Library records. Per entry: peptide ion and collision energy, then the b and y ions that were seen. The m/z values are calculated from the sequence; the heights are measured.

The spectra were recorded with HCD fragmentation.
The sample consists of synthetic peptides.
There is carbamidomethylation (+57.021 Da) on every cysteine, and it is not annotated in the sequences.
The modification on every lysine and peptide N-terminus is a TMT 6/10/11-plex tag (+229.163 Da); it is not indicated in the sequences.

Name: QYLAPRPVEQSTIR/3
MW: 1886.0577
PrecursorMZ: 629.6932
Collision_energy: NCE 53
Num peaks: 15
175.119 61 y1
288.203 8 y2
358.229 100 b1
389.251 4 y3
465.256 3 y8++
476.283 6 y4
479.787 3 b6++
521.292 62 b2
604.341 6 y5
634.376 22 b3
642.369 2 b9++
705.413 12 b4
733.384 3 y6
832.452 2 y7
929.505 6 y8

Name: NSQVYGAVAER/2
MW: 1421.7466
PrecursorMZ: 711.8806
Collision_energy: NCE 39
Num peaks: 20
175.119 100 y1
304.162 7 y2
344.213 45 b1
375.199 12 y3
431.245 18 b2
474.267 8 y4
545.304 5 y5
559.304 67 b3
602.326 19 y6
658.372 63 b4
765.389 39 y7
821.435 21 b5
864.457 24 y8
878.457 37 b6
949.494 73 b7
992.516 14 y9
1048.562 22 b8
1079.548 30 y10
1119.600 12 b9
1248.642 22 b10

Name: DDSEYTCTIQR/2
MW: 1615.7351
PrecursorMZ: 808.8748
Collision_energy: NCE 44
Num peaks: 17
175.119 83 y1
303.178 15 y2
345.197 40 b1
416.262 12 y3
460.224 70 b2
517.309 7 y4
547.256 24 b3
676.299 100 b4
778.388 4 y6
839.362 31 b5
940.410 9 b6
941.451 8 y7
1070.494 1 y8
1100.440 5 b7
1157.526 11 y9
1201.488 1 b8
1272.552 6 y10